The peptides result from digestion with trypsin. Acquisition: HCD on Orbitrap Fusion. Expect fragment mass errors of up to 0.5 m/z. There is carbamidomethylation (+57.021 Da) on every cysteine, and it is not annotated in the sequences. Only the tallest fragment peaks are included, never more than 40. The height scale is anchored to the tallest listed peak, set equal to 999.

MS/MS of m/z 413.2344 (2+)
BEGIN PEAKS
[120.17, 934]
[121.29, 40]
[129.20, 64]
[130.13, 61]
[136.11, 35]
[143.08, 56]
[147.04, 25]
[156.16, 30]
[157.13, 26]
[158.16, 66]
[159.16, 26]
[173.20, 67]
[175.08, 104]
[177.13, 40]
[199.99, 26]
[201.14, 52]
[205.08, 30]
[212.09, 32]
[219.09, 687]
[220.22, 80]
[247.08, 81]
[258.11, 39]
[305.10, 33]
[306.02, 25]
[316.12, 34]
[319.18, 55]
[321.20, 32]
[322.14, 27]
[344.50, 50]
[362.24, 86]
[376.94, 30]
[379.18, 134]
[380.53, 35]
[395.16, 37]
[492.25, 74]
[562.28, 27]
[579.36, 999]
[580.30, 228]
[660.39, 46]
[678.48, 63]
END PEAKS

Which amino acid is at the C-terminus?
Arginine, R.

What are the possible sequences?
FVSLGFR
ID confidence: 0.99
Other candidates: none

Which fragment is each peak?
- y5, 579.36
- a2, 219.09
- y5+i, 580.30
- y3, 379.18
- y1, 175.08
- y3-NH3, 362.24
- b2, 247.08
- y4, 492.25
- y1-NH3, 158.16
- y6-H2O, 660.39
- b3-H2O, 316.12
- y2-NH3, 305.10
- y2, 322.14
- y5-NH3, 562.28

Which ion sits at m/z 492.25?
m/z 492.25 = y4; the last 4 residues (LGFR), charge 1+.